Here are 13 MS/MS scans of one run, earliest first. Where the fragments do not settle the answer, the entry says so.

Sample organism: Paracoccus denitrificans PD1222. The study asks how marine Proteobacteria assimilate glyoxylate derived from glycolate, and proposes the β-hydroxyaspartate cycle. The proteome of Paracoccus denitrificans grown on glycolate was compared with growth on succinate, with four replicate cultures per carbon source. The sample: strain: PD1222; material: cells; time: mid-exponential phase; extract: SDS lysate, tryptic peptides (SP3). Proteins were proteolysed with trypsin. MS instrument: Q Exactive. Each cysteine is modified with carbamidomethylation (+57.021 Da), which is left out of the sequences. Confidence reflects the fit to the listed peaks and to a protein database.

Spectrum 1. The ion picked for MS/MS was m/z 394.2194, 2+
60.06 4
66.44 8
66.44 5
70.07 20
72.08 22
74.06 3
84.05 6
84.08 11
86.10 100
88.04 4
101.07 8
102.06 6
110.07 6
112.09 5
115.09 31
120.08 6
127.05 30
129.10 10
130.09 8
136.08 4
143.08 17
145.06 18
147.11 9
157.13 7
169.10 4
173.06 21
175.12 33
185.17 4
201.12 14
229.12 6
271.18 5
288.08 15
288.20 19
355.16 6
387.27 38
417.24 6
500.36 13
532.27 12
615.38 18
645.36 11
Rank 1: GDDIVLR
Conf.: likely, 75%
Close rivals: n/a
Assigned peaks: {"imm. L/I": 86.10, "y3": 387.27, "y1": 175.12, "imm. V": 72.08, "b2": 173.06, "y2": 288.20, "a2": 145.06, "y5": 615.38, "b3": 288.08, "internal-DI-CO": 201.12, "y4": 500.36, "internal-DI": 229.12, "y2-NH3": 271.18, "imm. R-NH3": 112.09, "imm. D": 88.04}

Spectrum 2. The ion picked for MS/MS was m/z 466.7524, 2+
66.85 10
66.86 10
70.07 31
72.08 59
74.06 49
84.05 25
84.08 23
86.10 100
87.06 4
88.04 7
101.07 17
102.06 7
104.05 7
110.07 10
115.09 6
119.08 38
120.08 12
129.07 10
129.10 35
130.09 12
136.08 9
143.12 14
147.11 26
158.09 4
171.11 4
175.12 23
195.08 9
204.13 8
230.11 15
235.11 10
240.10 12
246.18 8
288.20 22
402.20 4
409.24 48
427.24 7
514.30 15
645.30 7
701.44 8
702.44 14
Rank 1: DFRPELR
Conf.: toss-up, 40%
Close rivals: n/a
Assigned peaks: {"imm. L/I": 86.10, "y6++": 409.24, "imm. P": 70.07, "imm. E-H2O": 84.05, "y1": 175.12, "y2": 288.20, "y4": 514.30, "imm. F": 120.08, "a2": 235.11, "imm. E": 102.06, "b5": 645.30, "a1": 88.04, "y1-NH3": 158.09}

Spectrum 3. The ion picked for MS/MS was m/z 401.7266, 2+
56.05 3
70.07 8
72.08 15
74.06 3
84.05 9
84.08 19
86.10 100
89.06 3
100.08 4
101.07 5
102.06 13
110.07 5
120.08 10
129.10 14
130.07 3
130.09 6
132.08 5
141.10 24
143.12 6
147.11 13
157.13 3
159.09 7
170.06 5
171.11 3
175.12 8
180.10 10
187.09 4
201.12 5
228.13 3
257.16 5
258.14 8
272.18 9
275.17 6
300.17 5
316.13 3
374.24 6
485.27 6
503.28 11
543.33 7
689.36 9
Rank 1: unassigned

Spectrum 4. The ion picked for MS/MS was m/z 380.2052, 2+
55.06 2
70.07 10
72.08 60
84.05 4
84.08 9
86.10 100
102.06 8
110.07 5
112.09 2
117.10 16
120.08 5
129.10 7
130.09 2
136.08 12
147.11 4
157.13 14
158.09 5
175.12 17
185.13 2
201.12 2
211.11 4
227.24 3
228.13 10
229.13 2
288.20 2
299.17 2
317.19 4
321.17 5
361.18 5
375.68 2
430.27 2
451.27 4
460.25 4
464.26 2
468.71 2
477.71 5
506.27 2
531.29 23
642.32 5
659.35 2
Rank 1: IDGLEGR
Conf.: long shot, 30%
Close rivals: n/a
Assigned peaks: {"imm. L/I": 86.10, "y5": 531.29, "y1": 175.12, "imm. E": 102.06, "y3": 361.18, "y1-NH3": 158.09, "b2-H2O": 211.11, "imm. E-H2O": 84.05, "a2": 201.12, "imm. R-NH3": 112.09}

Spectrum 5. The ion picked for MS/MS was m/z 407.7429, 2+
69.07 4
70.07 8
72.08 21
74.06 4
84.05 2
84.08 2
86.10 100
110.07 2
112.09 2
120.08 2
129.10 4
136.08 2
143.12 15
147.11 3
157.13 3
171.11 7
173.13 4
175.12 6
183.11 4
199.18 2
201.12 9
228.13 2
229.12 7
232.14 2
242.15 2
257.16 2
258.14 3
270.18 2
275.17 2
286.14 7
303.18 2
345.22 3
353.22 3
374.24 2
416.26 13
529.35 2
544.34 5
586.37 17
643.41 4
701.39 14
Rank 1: DLGALLGR
Conf.: toss-up, 55%
Close rivals: n/a
Assigned peaks: {"imm. L/I": 86.10, "y6": 586.37, "a2": 201.12, "b2": 229.12, "b3": 286.14, "y1": 175.12, "a3": 258.14, "y3": 345.22, "y2": 232.14, "y5": 529.35, "internal-LGA": 242.15, "imm. R-NH3": 112.09}
Likely also present: GLVGLVQK, 2+, precursor 407.26. Ions: y1 147.11, b2 171.11, b3 270.18, y2 275.17, y3 374.24, y5 544.34, y6 643.41

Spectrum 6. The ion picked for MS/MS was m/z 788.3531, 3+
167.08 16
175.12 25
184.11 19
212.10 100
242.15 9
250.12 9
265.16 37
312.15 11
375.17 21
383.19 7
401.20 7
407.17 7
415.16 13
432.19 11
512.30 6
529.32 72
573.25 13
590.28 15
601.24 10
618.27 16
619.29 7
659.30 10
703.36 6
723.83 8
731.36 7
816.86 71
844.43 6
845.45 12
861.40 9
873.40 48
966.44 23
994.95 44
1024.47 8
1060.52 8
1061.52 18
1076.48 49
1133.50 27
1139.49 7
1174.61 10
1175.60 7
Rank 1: PNYGWIGEETGEEAGEDPTRR
Conf.: very likely, 90%
Close rivals: n/a
Assigned peaks: {"b2": 212.10, "y4": 529.32, "y15++": 816.86, "y19++": 1076.48, "y16++": 873.40, "y18++": 994.95, "y4++": 265.16, "y20++": 1133.50, "y1": 175.12, "y17++": 966.44, "b3": 375.17, "a2": 184.11, "b5": 618.27, "a5": 590.28, "b4-NH3": 415.16, "b4": 432.19, "y12++": 659.30, "b5-NH3": 601.24, "y13++": 723.83, "b6": 731.36, "internal-YGW": 407.17, "y4-NH3": 512.30, "a6": 703.36}

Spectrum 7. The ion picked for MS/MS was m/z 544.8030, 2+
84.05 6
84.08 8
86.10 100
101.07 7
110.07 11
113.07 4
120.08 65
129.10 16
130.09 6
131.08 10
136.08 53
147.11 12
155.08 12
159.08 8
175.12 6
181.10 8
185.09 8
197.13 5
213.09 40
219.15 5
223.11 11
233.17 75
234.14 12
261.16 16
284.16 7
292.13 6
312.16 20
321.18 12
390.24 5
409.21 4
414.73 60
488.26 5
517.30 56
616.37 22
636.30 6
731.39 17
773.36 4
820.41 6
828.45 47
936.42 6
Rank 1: IFPDVPVSSK
Conf.: very likely, 90%
Close rivals: n/a
Assigned peaks: {"imm. L/I": 86.10, "a2": 233.17, "imm. F": 120.08, "y8++": 414.73, "y5": 517.30, "y8": 828.45, "internal-PD": 213.09, "y6": 616.37, "internal-PDV": 312.16, "y7": 731.39, "b2": 261.16, "y1-H2O": 129.10, "y3": 321.18, "y1": 147.11, "y2": 234.14, "imm. K-NH3": 84.08, "internal-PD-CO": 185.09, "internal-PVS": 284.16, "y1-NH3": 130.09, "internal-VP": 197.13, "y9++": 488.26, "internal-PDVP": 409.21}
Likely also present: ASYQFVYHMDGVSK, 3+, precursor 544.59. Ions: b2 159.08, y4 390.24, y6 636.30, y7 773.36, y8 936.42

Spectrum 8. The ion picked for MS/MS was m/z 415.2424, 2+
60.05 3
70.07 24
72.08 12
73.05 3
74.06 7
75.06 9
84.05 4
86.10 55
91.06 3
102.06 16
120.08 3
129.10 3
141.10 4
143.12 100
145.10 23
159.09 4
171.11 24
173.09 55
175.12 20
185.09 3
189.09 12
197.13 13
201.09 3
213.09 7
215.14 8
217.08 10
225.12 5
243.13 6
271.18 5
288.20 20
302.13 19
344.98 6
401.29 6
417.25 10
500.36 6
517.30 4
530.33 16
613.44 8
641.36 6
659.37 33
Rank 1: GIELELR
Conf.: likely, 80%
Close rivals: VAEEILR, long shot, 10%
More than one sequence is compatible with the scan.
Assigned peaks for the leading candidate: {"a2": 143.12, "imm. L/I": 86.10, "y5": 659.37, "b2": 171.11, "y2": 288.20, "y1": 175.12, "imm. E": 102.06, "y4": 530.33, "y3": 417.25, "internal-IE-CO": 215.14, "y5-H2O": 641.36, "internal-IE": 243.13, "y2-NH3": 271.18, "internal-IE-H2O": 225.12, "imm. E-H2O": 84.05}

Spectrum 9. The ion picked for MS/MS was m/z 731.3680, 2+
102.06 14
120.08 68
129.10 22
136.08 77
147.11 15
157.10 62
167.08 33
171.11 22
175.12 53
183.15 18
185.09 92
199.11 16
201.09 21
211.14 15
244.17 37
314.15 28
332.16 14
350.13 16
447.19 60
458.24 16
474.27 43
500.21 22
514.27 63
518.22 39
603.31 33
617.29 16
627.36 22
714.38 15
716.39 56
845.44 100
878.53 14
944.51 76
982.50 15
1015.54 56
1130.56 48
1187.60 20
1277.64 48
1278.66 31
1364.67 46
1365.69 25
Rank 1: PSFDAVEIEGIER
Conf.: very likely, 90%
Close rivals: n/a
Assigned peaks: {"y7": 845.44, "b2": 185.09, "y8": 944.51, "imm. F": 120.08, "a2": 157.10, "b4": 447.19, "y6": 716.39, "y9": 1015.54, "y1": 175.12, "y10": 1130.56, "y11": 1277.64, "y12": 1364.67, "y4": 474.27, "b5": 518.22, "b2-H2O": 167.08, "y5": 603.31, "b3-H2O": 314.15, "internal-AV": 171.11, "b5-H2O": 500.21, "internal-SFD": 350.13, "b6": 617.29, "b3": 332.16, "imm. E": 102.06}

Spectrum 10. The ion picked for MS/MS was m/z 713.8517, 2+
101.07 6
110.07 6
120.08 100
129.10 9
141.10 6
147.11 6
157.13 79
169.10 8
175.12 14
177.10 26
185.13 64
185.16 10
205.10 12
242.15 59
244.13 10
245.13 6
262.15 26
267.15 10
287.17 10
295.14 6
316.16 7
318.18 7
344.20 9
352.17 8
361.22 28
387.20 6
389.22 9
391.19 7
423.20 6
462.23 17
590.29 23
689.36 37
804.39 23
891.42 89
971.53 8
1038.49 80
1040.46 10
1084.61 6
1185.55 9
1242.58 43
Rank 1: ALGFFSDVQAESR
Conf.: very likely, 90%
Close rivals: n/a
Assigned peaks: {"imm. F": 120.08, "y8": 891.42, "y9": 1038.49, "a2": 157.13, "b2": 185.13, "b3": 242.15, "y11": 1242.58, "y6": 689.36, "a4": 361.22, "internal-GF-CO": 177.10, "y2": 262.15, "y5": 590.29, "y7": 804.39, "y4": 462.23, "y1": 175.12, "internal-GF": 205.10, "internal-FF-CO": 267.15, "b4": 389.22, "y10": 1185.55, "internal-GFF": 352.17, "y3": 391.19, "internal-LGF": 318.18, "y2-NH3": 245.13, "imm. Q": 101.07, "internal-FF": 295.14}

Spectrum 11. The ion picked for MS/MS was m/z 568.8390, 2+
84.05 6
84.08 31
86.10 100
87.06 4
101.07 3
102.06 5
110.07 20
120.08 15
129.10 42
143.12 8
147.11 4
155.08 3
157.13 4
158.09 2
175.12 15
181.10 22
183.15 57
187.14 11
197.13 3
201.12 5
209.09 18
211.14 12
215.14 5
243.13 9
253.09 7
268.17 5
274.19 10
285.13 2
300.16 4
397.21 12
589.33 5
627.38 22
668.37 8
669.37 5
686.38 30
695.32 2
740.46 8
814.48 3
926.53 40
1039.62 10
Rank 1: PIGEIPELIR
Conf.: very likely, 85%
Close rivals: n/a
Assigned peaks: {"imm. L/I": 86.10, "a2": 183.15, "y8": 926.53, "y5": 627.38, "y1": 175.12, "b2": 211.14, "b4": 397.21, "y9": 1039.62, "internal-EI": 243.13, "y6": 740.46, "imm. E-H2O": 84.05, "internal-EI-CO": 215.14, "b3": 268.17, "imm. E": 102.06, "internal-IGE": 300.16, "y1-NH3": 158.09}

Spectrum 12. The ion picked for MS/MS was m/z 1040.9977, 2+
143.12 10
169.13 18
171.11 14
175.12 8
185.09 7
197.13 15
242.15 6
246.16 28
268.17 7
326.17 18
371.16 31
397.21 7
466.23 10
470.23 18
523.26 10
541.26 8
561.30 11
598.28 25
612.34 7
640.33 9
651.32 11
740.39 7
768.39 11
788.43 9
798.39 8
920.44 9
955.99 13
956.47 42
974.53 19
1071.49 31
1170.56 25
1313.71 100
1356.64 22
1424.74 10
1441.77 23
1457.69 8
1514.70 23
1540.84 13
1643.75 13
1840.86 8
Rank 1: VADKSRAESIEEMHHADR
Conf.: toss-up, 45%
Close rivals: n/a
Assigned peaks: {"b2": 171.11, "a2": 143.12, "b6-NH3": 640.33, "y1": 175.12, "b4-NH3": 397.21}
Likely also present: GLPSGEVQPEISVQVSLDAR, 2+, precursor 1041.05. Ions: y2 246.16, b3 268.17, b6 541.26, y5 561.30, b8 768.39, y7 788.43, y9 974.53, y12 1313.71, y13 1441.77, y14 1540.84

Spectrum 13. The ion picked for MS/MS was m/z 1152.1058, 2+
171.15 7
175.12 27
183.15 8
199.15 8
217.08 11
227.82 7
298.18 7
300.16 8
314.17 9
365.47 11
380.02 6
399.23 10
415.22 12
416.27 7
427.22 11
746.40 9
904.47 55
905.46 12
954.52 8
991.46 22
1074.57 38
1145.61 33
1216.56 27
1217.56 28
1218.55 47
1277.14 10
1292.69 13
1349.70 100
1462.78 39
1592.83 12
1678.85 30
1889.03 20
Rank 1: VVDTPISEIGFAGIGTGAAMAGLR
Conf.: very likely, 90%
Close rivals: n/a
Assigned peaks: {"y15": 1349.70, "y10": 904.47, "y16": 1462.78, "y12": 1074.57, "y13": 1145.61, "y18": 1678.85, "y1": 175.12, "y14": 1292.69, "b4": 415.22, "internal-DTPI": 427.22, "internal-DT": 217.08, "y4-NH3": 399.23, "b3": 314.17, "y8": 746.40, "b2": 199.15, "b9": 954.52, "internal-EIG": 300.16, "a2": 171.15, "internal-PIS": 298.18, "y4": 416.27}